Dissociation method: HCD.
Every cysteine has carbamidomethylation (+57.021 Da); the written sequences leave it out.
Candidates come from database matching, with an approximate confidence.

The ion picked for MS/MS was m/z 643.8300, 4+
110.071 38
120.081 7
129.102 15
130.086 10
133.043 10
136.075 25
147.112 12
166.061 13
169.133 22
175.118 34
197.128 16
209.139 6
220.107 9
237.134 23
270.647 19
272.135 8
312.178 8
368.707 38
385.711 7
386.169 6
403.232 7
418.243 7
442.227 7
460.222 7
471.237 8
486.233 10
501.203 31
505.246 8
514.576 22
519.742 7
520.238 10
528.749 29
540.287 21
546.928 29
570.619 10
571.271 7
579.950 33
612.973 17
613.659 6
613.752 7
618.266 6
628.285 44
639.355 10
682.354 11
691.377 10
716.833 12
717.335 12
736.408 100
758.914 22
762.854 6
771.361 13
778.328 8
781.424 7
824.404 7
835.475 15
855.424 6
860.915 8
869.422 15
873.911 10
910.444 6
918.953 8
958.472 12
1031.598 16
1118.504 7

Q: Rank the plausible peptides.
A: DNRDQRRDPPQYPVVPVHLDR
Probability correct: 90%

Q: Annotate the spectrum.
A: 175.118 [y1], 403.232 [y3], 540.287 [y4], 270.647 [y4^2], 639.355 [y5], 736.408 [y6], 368.707 [y6^2], 835.475 [y7], 418.243 [y7^2], 1031.598 [y9], 758.914 [y13^2], 691.377 [y17^3], 501.203 [b4], 471.237 [b7^2], 528.749 [b8^2], 460.222 [b11^3], 771.361 [b12^2], 514.576 [b12^3], 546.928 [b13^3], 869.422 [b14^2], 579.950 [b14^3], 918.953 [b15^2], 612.973 [b15^3], 272.135 [y2-18], 519.742 [b8-18^2], 520.238 [b8-17^2], 762.854 [b12-17^2], 860.915 [b14-17^2], 910.444 [b15-17^2], 958.472 [b16-18^2], 169.133 [int. PV-28], 197.128 [int. PV], 209.139 [int. VH-28], 237.134 [int. VH], 486.233 [int. PPQY], 682.354 [int. PPQYPV], 110.071 [imm H], 136.075 [imm Y]